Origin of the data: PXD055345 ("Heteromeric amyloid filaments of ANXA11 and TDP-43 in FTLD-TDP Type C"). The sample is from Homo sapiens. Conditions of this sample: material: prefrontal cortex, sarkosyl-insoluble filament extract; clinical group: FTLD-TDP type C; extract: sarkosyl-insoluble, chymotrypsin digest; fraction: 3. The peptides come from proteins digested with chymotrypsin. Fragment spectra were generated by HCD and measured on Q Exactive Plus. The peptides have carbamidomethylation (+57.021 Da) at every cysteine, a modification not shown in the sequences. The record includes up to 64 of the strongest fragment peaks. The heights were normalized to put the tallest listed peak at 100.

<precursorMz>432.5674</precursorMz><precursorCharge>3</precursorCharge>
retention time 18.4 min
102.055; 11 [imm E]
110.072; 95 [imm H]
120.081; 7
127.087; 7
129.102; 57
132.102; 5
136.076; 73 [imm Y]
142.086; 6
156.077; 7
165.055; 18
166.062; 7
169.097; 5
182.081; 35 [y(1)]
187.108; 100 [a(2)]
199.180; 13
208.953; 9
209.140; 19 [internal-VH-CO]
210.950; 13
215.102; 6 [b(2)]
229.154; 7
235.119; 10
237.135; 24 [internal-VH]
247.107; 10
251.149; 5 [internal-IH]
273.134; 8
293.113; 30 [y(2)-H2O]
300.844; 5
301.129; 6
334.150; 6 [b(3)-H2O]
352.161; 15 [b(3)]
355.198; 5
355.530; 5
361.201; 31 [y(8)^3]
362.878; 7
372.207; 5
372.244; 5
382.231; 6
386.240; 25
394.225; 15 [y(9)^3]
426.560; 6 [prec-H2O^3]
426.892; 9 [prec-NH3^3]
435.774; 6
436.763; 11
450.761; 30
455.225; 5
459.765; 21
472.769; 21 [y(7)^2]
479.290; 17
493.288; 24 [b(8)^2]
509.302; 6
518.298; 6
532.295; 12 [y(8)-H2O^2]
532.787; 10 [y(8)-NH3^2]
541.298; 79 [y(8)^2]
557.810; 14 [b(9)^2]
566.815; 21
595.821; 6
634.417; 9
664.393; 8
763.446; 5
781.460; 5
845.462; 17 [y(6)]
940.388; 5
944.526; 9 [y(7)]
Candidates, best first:
1. DVHVKRIHEY | 0.99
Mods: none
Molecular formula: C58H90N18O16
Calculated monoisotopic mass: 1294.6782 Da
Precursor error: +1.7 ppm
Bond coverage: 6 of 9
From protein: Glycogen phosphorylase, brain form (PYGB, P11216)
Protein positions: 565-574
Taxon: Homo sapiens
Observed mass: 1294.680 Da